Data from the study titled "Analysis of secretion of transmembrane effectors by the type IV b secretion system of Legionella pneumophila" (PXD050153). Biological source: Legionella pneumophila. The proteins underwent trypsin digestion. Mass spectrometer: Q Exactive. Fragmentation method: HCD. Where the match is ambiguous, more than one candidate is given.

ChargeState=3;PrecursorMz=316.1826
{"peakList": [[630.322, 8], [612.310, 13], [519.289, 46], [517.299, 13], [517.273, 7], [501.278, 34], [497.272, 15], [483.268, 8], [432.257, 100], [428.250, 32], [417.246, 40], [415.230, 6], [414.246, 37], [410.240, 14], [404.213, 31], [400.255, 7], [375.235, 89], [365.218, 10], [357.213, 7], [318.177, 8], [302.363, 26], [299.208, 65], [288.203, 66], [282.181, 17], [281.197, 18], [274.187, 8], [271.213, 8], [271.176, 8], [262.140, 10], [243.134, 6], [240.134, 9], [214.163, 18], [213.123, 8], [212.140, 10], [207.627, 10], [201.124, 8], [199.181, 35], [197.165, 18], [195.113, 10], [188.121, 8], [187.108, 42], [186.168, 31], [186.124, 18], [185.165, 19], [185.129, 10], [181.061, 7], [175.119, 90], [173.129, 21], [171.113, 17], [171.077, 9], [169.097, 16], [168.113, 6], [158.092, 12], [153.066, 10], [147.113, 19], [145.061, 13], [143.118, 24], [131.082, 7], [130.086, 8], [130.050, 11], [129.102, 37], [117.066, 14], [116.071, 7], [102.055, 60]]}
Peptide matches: {"KGLESGSIR": "confident, 99%"}
Modified residues: none
Calculated mass: 945.5243 Da
Share of listed intensity explained: 64%
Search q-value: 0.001
Annotated peaks: 102.055 (E immonium), 117.066 (SG-CO internal), 143.118 (GL-CO internal), 145.061 (SG internal), 158.092 (y1-NH3), 168.113 (b2-H2O), 169.097 (b2-NH3), 171.113 (GL internal), 173.129 (SI-CO internal), 175.119 (y1), 186.124 (b2), 188.121 (y3^2+), 201.124 (SI internal), 207.627 (y4-H2O^2+), 243.134 (LE internal), 271.176 (y2-NH3), 271.213 (a3), 281.197 (b3-H2O), 282.181 (b3-NH3), 288.203 (y2), 299.208 (b3), 375.235 (y3), 400.255 (a4), 410.240 (b4-H2O), 414.246 (y4-H2O), 415.230 (y4-NH3), 428.250 (b4), 432.257 (y4), 497.272 (b5-H2O), 501.278 (y5-H2O), 519.289 (y5), 630.322 (y6-H2O)